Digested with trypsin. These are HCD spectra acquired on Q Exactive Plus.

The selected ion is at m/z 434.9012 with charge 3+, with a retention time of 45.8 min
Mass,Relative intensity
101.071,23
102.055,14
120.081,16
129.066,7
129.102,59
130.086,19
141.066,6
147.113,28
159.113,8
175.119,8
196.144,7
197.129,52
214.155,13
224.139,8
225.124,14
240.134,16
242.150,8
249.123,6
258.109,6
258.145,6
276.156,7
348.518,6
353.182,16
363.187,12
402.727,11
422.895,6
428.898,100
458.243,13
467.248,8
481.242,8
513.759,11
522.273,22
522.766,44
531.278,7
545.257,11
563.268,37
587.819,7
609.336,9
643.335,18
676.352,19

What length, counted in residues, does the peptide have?
Length: 11 residues.

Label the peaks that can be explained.
147.11 y(1) +K
276.16 y(2) +E
363.19 y(3) +S
563.27 y(5) +EA
676.35 y(6) +I
402.73 y(7)++ +K
467.25 y(8)++ +E
531.28 y(9)++ +Q
587.82 y(10)++ +L
242.15 b(2) +QL
129.10 y(1)-H2O
130.09 y(1)-NH3
258.15 y(2)-H2O
545.26 y(5)-H2O
458.24 y(8)-H2O++
522.27 y(9)-H2O++
522.77 y(9)-NH3++
224.14 b(2)-H2O
225.12 b(2)-NH3
353.18 b(3)-NH3
481.24 b(4)-H2O
609.34 b(5)-H2O
101.07 a(1)
214.16 a(2)
428.90 p-H2O+++
258.11 int(QE)
102.06 imm(E)

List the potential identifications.
* QLQEKIEASEK, very high, 99%

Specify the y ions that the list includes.
y1, y2, y3, y5, y6, y7, y8, y9 and y10.